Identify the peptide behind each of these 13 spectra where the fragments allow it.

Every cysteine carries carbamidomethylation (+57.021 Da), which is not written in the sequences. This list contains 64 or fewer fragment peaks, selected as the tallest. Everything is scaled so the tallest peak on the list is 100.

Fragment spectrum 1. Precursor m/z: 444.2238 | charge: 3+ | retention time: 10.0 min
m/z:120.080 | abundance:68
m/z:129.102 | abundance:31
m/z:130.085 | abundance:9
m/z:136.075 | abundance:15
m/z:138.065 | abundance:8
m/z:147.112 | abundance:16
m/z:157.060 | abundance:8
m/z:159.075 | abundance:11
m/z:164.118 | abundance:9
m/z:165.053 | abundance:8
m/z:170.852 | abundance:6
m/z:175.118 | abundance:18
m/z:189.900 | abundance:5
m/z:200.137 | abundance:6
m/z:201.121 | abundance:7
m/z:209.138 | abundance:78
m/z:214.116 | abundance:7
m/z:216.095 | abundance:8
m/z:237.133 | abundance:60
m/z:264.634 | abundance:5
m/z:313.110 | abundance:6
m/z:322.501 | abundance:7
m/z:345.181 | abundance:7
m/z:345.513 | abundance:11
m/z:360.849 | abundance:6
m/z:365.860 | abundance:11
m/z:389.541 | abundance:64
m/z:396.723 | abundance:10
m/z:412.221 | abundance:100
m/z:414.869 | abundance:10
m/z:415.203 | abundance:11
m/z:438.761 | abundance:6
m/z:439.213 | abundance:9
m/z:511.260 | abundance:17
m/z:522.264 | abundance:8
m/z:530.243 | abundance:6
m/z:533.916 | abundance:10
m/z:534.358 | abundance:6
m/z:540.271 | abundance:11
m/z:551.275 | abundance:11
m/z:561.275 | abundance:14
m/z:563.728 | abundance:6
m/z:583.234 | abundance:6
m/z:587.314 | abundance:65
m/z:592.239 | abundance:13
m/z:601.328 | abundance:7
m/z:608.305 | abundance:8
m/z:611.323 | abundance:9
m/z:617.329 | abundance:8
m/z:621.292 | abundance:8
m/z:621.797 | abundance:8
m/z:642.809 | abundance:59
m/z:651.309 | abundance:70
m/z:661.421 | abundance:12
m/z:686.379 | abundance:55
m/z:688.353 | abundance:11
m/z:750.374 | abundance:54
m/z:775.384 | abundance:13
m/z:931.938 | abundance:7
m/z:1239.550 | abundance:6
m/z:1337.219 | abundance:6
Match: no reliable match
Observed mass: 1329.650 Da

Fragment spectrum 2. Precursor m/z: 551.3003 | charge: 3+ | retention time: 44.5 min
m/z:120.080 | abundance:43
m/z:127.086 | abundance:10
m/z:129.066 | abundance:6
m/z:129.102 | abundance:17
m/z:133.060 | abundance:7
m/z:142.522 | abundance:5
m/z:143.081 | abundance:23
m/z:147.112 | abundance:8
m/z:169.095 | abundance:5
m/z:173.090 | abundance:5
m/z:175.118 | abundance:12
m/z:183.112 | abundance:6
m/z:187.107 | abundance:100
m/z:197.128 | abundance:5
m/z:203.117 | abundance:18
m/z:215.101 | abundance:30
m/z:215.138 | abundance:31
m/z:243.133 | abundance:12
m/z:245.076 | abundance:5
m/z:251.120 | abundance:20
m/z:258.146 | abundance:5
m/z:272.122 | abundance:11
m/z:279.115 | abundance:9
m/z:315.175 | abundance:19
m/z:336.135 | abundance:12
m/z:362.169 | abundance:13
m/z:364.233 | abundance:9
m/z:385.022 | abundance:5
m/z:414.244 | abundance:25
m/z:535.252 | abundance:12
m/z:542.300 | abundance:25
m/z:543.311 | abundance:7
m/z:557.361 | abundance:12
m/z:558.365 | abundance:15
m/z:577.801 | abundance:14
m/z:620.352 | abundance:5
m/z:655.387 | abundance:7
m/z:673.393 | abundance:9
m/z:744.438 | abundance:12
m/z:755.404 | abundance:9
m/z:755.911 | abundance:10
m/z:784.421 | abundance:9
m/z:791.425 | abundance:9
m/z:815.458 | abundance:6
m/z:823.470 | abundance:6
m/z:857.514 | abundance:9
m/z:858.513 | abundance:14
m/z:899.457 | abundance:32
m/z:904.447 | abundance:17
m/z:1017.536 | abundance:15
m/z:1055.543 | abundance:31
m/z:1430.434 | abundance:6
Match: no peptide assigned
Observed mass: 1650.879 Da

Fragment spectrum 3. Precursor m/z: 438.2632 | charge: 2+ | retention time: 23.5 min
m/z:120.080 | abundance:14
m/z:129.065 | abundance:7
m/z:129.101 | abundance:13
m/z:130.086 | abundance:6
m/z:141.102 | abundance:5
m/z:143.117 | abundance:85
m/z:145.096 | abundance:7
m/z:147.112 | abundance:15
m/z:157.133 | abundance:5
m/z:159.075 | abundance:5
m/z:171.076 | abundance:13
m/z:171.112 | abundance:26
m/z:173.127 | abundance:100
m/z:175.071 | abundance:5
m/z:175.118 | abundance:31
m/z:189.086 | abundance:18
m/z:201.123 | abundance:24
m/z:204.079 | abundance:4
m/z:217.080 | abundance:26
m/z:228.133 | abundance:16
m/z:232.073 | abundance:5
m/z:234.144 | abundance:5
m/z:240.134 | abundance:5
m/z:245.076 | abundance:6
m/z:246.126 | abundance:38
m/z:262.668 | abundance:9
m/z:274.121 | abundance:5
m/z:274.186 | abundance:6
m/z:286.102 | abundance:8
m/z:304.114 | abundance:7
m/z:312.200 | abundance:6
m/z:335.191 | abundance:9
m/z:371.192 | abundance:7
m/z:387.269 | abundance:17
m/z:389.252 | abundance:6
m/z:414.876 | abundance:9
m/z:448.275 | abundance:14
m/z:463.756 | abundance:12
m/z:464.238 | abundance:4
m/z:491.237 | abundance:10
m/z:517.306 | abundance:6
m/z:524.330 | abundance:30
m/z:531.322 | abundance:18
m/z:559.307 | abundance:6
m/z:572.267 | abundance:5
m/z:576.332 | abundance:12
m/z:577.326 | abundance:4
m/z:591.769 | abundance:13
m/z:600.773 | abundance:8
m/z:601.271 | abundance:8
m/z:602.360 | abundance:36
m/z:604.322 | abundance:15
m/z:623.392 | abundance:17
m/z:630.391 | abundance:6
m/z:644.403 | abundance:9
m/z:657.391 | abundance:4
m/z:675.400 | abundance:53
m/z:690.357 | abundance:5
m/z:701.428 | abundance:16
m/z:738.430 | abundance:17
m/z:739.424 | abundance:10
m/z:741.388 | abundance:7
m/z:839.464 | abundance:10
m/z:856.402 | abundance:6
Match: SIVQITSK
Match confidence: 95%
Modifications: none
Precursor mass error: -0.6 ppm
Observed mass: 874.512 Da
Marked peaks:
y_1-H2O 129.101
y_1-NH3 130.086
y_1 147.112
a_2 173.127
b_2 201.123
y_2 234.144
y_3 335.191
y_4 448.275
y_5-NH3 559.307
y_5 576.332
y_6-H2O 657.391
y_6 675.400

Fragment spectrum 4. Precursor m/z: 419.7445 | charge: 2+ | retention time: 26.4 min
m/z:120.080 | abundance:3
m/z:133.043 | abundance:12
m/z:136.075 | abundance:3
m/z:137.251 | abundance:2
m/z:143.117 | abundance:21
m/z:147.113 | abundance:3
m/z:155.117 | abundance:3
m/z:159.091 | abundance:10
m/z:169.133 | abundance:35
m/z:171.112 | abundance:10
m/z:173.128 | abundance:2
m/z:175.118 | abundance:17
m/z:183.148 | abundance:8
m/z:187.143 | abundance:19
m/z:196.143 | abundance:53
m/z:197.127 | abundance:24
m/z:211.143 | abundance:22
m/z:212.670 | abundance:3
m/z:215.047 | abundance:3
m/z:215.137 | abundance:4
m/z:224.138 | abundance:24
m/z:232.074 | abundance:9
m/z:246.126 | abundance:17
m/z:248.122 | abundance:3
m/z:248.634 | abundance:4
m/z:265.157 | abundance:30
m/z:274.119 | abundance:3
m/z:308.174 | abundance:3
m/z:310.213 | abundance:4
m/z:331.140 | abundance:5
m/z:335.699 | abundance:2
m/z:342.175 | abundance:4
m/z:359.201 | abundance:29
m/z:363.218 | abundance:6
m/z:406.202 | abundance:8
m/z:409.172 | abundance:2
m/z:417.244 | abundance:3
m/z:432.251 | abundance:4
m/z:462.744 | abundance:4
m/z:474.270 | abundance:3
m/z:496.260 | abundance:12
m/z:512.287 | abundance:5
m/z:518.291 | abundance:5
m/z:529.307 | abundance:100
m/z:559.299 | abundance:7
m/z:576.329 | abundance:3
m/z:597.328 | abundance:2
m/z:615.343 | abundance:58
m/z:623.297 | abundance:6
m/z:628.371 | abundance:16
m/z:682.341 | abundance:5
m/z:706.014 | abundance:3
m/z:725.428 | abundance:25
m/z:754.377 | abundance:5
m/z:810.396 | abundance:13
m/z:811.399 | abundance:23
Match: unassigned
Observed mass: 837.474 Da

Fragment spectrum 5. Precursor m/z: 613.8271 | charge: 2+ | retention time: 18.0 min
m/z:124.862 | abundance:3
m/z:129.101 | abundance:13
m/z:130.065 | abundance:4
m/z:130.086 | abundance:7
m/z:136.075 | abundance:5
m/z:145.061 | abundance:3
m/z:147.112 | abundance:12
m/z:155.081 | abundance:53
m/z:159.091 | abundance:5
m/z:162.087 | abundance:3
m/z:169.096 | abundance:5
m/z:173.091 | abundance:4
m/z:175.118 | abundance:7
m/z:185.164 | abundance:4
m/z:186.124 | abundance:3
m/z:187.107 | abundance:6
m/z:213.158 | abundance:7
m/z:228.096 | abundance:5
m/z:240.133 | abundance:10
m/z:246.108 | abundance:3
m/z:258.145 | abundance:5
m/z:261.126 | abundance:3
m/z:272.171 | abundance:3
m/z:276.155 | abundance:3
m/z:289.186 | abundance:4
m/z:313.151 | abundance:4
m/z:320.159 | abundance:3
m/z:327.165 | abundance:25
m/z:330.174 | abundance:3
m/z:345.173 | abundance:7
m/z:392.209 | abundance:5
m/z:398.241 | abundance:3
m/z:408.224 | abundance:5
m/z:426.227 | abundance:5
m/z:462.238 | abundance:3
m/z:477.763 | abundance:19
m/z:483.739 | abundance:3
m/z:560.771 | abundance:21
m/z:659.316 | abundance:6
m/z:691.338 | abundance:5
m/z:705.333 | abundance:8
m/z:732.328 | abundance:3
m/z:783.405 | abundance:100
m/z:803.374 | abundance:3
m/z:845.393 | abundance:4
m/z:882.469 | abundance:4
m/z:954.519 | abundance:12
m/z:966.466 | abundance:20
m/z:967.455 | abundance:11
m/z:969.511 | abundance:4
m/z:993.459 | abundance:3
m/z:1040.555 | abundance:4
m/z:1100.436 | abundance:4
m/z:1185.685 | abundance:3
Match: VSASVPAPQQSR
Match confidence: 90%
Modifications: none
Precursor mass error: -1.5 ppm
Observed mass: 1225.640 Da
Marked peaks:
b_2-H2O 169.096
y_1 175.118
b_2 187.107
internal-SAS-H2O 228.096
b_3-H2O 240.133
internal-SAS 246.108
b_3 258.145
b_4-H2O 327.165
b_4 345.173
y_7++ 392.209
b_5-H2O 426.227
y_7 783.405
y_8 882.469
y_9 969.511
y_10 1040.555

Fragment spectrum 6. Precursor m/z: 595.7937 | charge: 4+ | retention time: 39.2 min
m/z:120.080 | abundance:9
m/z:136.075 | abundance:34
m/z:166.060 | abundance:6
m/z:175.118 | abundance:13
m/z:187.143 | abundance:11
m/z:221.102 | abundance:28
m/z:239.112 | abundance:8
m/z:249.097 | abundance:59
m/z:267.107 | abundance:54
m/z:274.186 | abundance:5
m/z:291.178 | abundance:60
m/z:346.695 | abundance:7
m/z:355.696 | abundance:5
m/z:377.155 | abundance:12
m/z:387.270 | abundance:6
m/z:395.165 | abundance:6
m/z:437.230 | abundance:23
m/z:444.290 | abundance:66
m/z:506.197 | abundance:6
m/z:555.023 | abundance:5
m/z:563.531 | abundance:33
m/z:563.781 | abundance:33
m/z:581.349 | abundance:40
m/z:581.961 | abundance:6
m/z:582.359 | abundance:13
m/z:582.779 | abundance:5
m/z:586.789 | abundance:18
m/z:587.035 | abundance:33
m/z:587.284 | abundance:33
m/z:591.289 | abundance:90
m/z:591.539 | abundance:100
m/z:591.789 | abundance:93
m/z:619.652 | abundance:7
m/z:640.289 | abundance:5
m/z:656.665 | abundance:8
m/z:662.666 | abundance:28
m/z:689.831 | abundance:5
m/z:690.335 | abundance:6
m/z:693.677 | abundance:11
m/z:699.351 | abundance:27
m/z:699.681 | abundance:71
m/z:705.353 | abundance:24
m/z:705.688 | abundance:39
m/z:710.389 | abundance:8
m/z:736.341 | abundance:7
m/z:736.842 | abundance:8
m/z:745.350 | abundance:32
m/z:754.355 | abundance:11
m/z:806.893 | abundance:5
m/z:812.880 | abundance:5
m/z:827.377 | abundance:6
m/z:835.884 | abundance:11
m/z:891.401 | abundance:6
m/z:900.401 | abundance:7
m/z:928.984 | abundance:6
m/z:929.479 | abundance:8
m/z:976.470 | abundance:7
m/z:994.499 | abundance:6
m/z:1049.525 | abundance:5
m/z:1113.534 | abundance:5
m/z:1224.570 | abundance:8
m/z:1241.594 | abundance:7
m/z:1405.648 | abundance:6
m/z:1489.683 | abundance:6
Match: unidentified
Observed mass: 2379.146 Da

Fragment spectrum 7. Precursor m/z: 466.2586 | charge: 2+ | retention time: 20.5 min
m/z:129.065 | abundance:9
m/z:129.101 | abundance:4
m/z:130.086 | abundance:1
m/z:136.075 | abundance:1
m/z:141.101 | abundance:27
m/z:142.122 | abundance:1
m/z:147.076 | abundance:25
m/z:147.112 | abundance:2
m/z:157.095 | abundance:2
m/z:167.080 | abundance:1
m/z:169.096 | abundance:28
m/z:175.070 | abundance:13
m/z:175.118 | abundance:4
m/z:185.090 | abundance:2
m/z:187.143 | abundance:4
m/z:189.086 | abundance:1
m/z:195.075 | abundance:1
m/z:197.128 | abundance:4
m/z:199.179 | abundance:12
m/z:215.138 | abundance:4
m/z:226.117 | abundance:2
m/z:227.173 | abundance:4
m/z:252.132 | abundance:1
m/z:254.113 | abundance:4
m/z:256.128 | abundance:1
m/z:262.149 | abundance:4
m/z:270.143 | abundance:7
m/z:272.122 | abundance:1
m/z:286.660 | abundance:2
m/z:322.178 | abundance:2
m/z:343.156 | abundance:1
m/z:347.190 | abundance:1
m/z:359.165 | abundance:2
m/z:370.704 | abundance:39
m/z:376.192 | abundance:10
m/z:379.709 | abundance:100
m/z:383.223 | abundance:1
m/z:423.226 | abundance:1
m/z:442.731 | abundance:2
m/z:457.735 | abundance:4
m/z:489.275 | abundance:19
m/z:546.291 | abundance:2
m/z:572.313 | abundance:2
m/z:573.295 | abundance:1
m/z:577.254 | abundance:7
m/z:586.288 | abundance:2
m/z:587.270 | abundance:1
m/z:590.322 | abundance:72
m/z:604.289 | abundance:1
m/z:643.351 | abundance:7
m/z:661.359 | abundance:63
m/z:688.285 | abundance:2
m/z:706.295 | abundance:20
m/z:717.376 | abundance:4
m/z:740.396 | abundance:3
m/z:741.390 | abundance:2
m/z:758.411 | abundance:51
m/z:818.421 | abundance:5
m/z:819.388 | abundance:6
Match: ITLQEAEK
Match confidence: 75%
Alternative assignments: none of these (confidence 25%)
Observed mass: 930.503 Da
Marked peaks:
y_1-H2O 129.101
y_1-NH3 130.086
y_1 147.112
a_2 187.143
b_2-H2O 197.128
b_2 215.138
y_3 347.190
y_5 604.289
y_6 717.376
y_7 818.421

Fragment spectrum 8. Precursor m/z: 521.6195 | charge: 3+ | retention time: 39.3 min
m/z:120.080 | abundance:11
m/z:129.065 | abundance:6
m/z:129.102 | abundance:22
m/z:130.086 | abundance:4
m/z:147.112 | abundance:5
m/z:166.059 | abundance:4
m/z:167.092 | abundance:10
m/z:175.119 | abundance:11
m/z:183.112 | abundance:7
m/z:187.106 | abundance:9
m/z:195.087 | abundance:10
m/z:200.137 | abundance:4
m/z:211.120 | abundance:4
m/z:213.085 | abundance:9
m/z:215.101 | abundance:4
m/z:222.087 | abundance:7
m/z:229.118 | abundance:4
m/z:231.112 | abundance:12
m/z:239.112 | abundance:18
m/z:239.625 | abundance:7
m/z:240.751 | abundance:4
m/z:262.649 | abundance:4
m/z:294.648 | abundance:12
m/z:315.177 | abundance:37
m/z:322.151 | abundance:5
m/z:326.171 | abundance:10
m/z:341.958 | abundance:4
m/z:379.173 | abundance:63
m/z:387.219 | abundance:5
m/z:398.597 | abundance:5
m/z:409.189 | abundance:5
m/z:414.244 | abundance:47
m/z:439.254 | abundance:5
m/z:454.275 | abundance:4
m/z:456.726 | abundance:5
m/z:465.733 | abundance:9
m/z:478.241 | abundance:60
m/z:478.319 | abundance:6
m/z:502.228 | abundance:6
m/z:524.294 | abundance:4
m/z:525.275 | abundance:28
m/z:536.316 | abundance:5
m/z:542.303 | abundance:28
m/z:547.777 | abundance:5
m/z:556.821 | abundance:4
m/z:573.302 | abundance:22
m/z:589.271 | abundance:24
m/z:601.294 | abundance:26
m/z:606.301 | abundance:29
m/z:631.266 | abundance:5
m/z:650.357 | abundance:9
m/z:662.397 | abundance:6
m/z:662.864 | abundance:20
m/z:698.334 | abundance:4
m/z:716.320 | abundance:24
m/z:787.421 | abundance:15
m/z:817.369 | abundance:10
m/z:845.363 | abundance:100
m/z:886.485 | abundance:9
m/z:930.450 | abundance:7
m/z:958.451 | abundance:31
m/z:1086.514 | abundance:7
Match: THPDLLVHNFTLR
Match confidence: 90%
Modifications: none
Precursor mass error: +0.1 ppm
Observed mass: 1561.837 Da
Marked peaks:
imm. F 120.080
y_1 175.119
a_2 211.120
b_2 239.112
y_4 536.316
y_9++ 556.821
y_5 650.357
y_11++ 662.864
y_6 787.421
y_7 886.485

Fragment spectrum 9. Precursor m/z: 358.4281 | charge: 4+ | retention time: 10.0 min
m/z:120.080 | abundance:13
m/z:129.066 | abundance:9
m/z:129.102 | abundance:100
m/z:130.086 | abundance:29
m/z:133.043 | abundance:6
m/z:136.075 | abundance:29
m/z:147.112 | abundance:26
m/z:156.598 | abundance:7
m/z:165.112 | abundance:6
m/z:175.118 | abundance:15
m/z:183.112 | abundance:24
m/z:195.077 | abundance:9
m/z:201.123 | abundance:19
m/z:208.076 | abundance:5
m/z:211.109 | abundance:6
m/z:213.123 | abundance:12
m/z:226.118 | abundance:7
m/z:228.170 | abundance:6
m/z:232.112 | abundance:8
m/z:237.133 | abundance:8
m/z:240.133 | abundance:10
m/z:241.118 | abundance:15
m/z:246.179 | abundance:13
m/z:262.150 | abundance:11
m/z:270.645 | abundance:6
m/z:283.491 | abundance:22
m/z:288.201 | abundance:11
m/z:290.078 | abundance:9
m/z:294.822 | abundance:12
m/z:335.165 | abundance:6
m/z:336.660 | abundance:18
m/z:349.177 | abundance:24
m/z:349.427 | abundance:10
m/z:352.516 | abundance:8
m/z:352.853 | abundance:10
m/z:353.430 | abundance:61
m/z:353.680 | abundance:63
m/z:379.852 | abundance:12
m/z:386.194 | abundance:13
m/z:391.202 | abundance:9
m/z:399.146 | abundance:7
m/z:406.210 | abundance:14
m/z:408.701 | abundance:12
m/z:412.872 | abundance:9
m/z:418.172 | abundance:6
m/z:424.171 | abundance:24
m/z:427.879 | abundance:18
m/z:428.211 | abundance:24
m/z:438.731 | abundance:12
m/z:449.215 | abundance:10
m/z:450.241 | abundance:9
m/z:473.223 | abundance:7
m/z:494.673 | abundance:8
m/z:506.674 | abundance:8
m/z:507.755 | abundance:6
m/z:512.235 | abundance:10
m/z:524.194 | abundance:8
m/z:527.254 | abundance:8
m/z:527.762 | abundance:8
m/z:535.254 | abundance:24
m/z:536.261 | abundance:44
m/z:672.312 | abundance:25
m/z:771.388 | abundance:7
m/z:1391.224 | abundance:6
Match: not identified
Observed mass: 1429.683 Da

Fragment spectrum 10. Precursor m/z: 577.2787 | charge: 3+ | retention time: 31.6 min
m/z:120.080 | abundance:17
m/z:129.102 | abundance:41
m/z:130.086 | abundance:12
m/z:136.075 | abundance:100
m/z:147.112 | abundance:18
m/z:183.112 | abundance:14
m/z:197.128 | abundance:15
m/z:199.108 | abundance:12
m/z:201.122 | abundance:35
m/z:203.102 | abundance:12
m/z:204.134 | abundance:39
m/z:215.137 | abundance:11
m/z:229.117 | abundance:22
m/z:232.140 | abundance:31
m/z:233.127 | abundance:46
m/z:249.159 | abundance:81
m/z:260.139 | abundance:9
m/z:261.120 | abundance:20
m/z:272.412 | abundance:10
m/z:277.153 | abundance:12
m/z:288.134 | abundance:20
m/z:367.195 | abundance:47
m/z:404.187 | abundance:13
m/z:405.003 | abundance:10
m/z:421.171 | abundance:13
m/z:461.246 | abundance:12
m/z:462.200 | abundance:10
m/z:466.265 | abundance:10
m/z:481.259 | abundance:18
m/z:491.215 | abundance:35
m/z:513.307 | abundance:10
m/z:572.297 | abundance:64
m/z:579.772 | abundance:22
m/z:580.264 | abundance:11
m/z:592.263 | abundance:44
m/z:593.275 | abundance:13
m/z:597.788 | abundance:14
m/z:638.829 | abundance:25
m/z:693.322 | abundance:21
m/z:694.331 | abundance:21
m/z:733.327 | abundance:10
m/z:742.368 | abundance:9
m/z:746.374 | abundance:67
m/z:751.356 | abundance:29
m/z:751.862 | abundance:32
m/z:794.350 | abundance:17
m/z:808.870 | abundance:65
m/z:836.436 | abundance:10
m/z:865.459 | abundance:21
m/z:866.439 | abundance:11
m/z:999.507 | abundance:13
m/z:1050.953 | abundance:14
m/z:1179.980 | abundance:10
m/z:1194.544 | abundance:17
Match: IDGDSDKYQELVYGK
Match confidence: 98%
Modifications: none
Precursor mass error: -3.7 ppm
Observed mass: 1728.814 Da
Marked peaks:
y_1-H2O 129.102
y_1-NH3 130.086
imm. Y 136.075
y_1 147.112
a_2 201.122
y_2 204.134
b_2 229.117
y_3 367.195
internal-YQE 421.171
y_4 466.265
y_13++ 751.356
y_13++ isotope 751.862
y_14++ 808.870
y_7 836.436
y_8 999.507

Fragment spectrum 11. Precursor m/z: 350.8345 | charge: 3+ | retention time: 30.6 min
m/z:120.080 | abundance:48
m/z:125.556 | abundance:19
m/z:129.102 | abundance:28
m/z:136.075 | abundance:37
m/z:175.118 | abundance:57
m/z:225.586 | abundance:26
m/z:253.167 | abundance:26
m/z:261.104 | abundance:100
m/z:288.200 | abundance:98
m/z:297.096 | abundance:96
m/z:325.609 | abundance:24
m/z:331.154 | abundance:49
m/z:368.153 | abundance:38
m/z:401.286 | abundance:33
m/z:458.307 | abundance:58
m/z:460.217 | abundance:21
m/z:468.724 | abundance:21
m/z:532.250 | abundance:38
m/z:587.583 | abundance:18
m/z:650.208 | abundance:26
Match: no peptide assigned
Observed mass: 1049.482 Da

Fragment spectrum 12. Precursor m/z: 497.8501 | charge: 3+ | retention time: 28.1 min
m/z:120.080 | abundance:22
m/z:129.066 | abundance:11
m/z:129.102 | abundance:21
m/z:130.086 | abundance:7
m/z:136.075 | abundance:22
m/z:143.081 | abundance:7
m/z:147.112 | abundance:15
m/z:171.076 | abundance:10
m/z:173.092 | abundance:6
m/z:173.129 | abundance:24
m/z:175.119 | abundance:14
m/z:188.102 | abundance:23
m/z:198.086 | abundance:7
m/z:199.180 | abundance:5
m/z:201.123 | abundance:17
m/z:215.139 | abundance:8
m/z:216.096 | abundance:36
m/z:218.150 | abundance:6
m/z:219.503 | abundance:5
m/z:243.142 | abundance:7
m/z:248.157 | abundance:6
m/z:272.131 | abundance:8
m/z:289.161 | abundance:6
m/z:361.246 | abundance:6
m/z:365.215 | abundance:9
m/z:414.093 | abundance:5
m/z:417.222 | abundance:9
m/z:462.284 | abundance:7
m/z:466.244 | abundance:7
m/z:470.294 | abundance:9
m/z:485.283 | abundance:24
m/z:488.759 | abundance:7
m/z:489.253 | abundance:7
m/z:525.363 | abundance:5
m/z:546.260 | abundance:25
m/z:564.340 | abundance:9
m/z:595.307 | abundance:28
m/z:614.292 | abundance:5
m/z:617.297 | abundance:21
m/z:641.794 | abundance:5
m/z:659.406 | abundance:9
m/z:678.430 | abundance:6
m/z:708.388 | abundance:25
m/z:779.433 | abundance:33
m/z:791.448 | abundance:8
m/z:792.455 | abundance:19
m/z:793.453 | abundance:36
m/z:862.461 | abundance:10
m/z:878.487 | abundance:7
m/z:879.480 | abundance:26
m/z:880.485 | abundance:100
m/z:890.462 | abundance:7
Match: not identified
Observed mass: 1490.528 Da

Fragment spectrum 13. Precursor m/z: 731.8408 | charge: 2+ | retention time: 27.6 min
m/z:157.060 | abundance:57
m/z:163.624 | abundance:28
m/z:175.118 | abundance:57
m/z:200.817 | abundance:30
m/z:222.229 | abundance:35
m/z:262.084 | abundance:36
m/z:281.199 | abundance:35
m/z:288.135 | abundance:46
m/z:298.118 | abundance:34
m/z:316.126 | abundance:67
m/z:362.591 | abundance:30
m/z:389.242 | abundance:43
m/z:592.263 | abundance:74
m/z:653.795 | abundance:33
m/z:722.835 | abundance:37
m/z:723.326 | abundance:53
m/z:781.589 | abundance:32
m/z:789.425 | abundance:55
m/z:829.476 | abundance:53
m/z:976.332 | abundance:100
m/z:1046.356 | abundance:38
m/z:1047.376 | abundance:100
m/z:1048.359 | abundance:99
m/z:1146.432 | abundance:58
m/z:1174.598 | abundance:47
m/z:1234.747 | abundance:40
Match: no confident match
Observed mass: 1461.667 Da

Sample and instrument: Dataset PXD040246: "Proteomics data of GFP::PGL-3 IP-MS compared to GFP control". The sample was obtained from Caenorhabditis elegans. Conditions of this sample: material: embryos; treatment: heat stress (26 °C); extract: GFP-Trap immunoprecipitation. Cleavage enzyme: trypsin. These are HCD spectra acquired on Orbitrap Exploris 480.